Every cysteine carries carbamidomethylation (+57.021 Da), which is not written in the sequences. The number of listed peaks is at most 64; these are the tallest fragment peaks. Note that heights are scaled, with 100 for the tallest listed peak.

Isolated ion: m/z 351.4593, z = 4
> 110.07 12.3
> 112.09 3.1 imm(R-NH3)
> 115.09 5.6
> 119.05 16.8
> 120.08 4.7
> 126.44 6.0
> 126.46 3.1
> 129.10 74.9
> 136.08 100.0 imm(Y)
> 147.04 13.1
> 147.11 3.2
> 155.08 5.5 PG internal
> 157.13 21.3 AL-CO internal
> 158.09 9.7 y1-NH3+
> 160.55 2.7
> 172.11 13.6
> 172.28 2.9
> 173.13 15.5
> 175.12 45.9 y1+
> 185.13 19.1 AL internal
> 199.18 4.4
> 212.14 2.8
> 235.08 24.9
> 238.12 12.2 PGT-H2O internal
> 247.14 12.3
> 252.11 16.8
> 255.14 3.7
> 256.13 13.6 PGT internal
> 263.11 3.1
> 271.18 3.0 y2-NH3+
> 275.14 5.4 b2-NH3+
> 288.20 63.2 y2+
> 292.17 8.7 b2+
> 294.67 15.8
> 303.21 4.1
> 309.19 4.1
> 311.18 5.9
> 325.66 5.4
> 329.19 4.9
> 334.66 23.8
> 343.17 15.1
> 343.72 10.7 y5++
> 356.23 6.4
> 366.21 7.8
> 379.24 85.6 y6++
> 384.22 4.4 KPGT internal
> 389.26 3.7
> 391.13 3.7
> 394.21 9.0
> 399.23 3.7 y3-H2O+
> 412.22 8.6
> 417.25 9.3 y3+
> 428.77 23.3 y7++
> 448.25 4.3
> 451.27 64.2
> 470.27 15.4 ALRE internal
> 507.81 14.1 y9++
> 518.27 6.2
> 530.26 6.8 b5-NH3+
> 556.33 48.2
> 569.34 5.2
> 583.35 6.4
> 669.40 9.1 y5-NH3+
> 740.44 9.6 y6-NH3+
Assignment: YKPGTVALREIR
Match probability: 0.99
Also possible: none in contention
PTMs: none
Monoisotopic mass: 1401.8092 Da
Precursor error: -0.8 ppm
Share of listed intensity explained: 50%
Backbone bonds with an ion: 8 of 11
Protein match: Histone H3 (SMACR_02363, A0A8S8ZTA2)
Protein positions: 42-53
Order taken from the database: Y1-K2, G4-T5, L8-R9

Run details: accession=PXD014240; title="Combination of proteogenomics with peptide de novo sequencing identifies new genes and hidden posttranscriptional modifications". Sample source (organism): Sordaria macrospora. Sample conditions: strain: R19027 (wild type); genotype: wild type; genome: PRJNA391581; material: mycelium; time: 7 days; medium: BMM liquid medium; method: trypsin digestion, pH 8. Proteolysis was carried out with trypsin.